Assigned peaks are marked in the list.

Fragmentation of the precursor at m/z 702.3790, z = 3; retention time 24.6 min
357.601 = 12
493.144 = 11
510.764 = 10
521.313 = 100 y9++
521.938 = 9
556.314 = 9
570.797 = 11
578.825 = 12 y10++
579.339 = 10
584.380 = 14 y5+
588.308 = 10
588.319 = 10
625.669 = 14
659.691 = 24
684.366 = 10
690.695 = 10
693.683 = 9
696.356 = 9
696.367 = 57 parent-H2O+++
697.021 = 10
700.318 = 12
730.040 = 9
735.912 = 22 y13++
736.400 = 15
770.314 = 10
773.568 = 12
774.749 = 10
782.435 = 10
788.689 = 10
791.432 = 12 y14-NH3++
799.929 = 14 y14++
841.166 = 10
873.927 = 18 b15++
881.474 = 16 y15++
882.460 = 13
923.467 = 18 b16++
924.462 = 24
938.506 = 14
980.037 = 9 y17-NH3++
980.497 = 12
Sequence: ETLYQKADDGRPFPQVIK (90%)
PTMs: none | Monoisotopic mass: 2104.0953 Da | Error: +9.4 ppm | Cleavages seen: 8 of 17 | Source protein: Fructose-bisphosphate aldolase A (Aldoa, P05064) | Organism: Mus musculus | Observed mass: 2104.115 Da

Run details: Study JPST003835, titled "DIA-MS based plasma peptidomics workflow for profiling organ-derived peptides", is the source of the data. Sample organism: Mus musculus. These peptides were analyzed without prior protease digestion. The instrument used was timsTOF HT.